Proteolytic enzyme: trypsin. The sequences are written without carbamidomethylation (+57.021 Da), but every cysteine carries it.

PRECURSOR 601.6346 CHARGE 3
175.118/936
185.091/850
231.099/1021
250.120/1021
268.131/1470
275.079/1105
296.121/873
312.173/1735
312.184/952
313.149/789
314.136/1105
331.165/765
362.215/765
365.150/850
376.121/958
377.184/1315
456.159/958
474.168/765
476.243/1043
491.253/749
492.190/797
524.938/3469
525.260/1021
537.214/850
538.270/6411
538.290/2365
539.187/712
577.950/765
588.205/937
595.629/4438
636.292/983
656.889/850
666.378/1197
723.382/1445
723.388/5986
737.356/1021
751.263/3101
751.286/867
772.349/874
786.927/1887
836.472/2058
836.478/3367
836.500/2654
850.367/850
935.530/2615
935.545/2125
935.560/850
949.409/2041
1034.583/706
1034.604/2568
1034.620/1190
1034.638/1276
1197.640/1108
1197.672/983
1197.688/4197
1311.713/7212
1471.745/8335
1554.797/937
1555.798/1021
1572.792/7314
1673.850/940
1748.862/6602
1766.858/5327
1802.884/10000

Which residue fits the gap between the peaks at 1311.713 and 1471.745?
The residue mass of cysteine (C) with carbamidomethylation is 160.031, which matches the gap of 160.032.

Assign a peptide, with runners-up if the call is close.
ETTCNYVVIGKPEHR - near certain, 99%

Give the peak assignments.
- y1, 175.118
- b2, 231.099
- internal CN, 275.079
- y2, 312.173
- b3-H2O, 314.136
- internal NYV, 377.184
- b4-H2O, 474.168
- y12^3, 491.253
- y13^3, 524.938
- internal CNYV, 537.214
- y4, 538.270
- b5-H2O, 588.205
- precursor-H2O^3, 595.629
- y5, 666.378
- y6, 723.388
- b13-H2O^2, 737.356
- b6-H2O, 751.263
- y7, 836.472
- y8, 935.545
- b8-H2O, 949.409
- y9, 1034.604
- y10, 1197.672
- y11, 1311.713
- y12, 1471.745
- y13-H2O, 1554.797
- y13-H2O isotope, 1555.798
- y13, 1572.792
- y14, 1673.850
- precursor, 1802.884